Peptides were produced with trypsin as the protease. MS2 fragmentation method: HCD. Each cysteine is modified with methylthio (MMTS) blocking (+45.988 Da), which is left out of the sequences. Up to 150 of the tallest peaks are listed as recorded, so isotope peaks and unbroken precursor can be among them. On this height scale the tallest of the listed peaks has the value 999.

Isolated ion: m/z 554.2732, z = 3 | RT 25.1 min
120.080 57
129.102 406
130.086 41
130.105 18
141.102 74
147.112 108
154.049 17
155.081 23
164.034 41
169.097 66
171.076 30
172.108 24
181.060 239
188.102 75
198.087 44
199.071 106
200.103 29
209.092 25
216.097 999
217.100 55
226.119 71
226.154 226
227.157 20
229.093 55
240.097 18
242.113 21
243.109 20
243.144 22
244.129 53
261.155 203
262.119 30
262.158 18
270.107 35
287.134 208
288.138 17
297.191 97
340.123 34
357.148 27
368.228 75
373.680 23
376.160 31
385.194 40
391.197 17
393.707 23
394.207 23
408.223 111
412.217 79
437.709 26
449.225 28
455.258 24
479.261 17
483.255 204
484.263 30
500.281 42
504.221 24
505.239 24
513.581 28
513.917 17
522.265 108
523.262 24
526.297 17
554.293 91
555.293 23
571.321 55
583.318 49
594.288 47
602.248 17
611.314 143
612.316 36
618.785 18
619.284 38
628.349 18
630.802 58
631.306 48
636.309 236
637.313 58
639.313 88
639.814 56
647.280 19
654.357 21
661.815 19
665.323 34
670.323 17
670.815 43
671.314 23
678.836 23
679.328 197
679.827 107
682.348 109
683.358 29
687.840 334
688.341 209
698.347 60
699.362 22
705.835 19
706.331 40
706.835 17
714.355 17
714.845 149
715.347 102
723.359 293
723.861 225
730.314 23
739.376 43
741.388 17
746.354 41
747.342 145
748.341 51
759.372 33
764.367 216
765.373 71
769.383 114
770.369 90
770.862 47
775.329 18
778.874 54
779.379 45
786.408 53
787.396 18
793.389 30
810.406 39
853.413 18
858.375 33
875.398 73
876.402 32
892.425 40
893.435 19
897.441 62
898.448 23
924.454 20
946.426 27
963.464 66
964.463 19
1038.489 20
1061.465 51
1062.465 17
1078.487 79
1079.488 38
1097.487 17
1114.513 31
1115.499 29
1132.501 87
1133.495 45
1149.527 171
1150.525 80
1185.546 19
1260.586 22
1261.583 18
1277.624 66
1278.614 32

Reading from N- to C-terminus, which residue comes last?
Lysine (K)

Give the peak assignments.
| m/z | ion |
|---|---|
| 120.080 | immonium F |
| 129.102 | y1-H2O |
| 130.086 | y1-NH3 |
| 130.105 | y1-H2O+i |
| 141.102 | AP-CO internal |
| 147.112 | y1 |
| 169.097 | AP internal |
| 172.108 | QA-CO internal |
| 188.102 | a2 |
| 198.087 | b2-H2O |
| 199.071 | b2-NH3 |
| 200.103 | QA internal |
| 216.097 | b2 |
| 217.100 | b2+i |
| 226.154 | PK internal |
| 227.157 | PK internal+i |
| 229.093 | NN internal |
| 243.109 | QN internal |
| 243.144 | y2-H2O |
| 244.129 | y2-NH3 |
| 261.155 | y2 |
| 262.119 | NF internal |
| 262.158 | y2+i |
| 270.107 | b3-NH3 |
| 287.134 | b3 |
| 288.138 | b3+i |
| 297.191 | APK internal |
| 357.148 | QNN internal |
| 368.228 | APKA internal |
| 376.160 | NNF internal |
| 385.194 | b8^2 |
| 391.197 | y3-NH3 |
| 408.223 | y3 |
| 412.217 | PKAD internal |
| 449.225 | b9^2 |
| 483.255 | PKADA internal |
| 504.221 | QNNF internal |
| 505.239 | y4-NH3 |
| 522.265 | y4 |
| 583.318 | b6 |
| 611.314 | PKADAQ internal |
| 612.316 | PKADAQ internal+i |
| 618.785 | b12-NH3^2 |
| 619.284 | y5-NH3 |
| 630.802 | y11-NH3^2 |
| 631.306 | y11-NH3^2+i |
| 636.309 | y5 |
| 637.313 | y5+i |
| 639.313 | y11^2 |
| 639.814 | y11^2+i |
| 678.836 | y12-H2O^2 |
| 679.328 | y12-NH3^2 |
| 679.827 | y12-NH3^2+i |
| 687.840 | y12^2 |
| 688.341 | y12^2+i |
| 698.347 | b7 |
| 714.355 | y13-H2O^2 |
| 714.845 | y13-NH3^2 |
| 715.347 | y13-NH3^2+i |
| 723.359 | y13^2 |
| 723.861 | y13^2+i |
| 741.388 | a8 |
| 747.342 | y6-NH3 |
| 748.341 | y6-NH3+i |
| 764.367 | y6 |
| 765.373 | y6+i |
| 769.383 | b8 |
| 778.874 | y14-NH3^2 |
| 779.379 | y14-NH3^2+i |
| 875.398 | y7-NH3 |
| 876.402 | y7-NH3+i |
| 892.425 | y7 |
| 893.435 | y7+i |
| 897.441 | b9 |
| 898.448 | b9+i |
| 963.464 | y8 |
| 964.463 | y8+i |
| 1061.465 | y9-NH3 |
| 1062.465 | y9-NH3+i |
| 1078.487 | y9 |
| 1079.488 | y9+i |
| 1132.501 | y10-NH3 |
| 1133.495 | y10-NH3+i |
| 1149.527 | y10 |
| 1150.525 | y10+i |
| 1260.586 | y11-NH3 |
| 1261.583 | y11-NH3+i |
| 1277.624 | y11 |

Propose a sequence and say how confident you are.
SQAPKADAQQNNFNK
Confidence in the match: high
Could also be: n/a

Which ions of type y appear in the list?
y1, y2, y3, y4, y5, y6, y7, y8, y9, y10, y11, y12 and y13.